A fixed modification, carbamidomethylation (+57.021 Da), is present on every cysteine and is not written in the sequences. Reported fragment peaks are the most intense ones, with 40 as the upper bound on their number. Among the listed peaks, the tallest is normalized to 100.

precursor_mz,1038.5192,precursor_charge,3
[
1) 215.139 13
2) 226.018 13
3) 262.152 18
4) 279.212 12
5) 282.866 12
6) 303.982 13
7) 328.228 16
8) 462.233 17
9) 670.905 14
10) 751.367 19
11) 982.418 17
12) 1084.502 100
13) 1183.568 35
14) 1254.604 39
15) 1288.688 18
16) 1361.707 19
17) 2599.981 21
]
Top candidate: TILTEGNEQGVETFLNLAVGESSYVAESR
Confidence in the match: 90%
Alternative assignments: none found
Modified residues: none
Formula: C134H213N35O50
Matched intensity: 60%
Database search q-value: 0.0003
Order not shown by the fragments: T1-I2, T4-L17, G20-V25, A26-E27, S28-R29
Interpreted peaks: b2 at 215.139, y2 at 262.152, b3 at 328.228, y4 at 462.233, y10 at 1084.502, y11 at 1183.568, y12 at 1254.604

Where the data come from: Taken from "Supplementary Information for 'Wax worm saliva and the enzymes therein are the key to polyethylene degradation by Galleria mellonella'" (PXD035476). The sample analysed here came from Galleria mellonella. Experimental condition: material: saliva; time: larva; medium: beeswax. Proteins were proteolysed with trypsin. Data acquired on Q Exactive HF.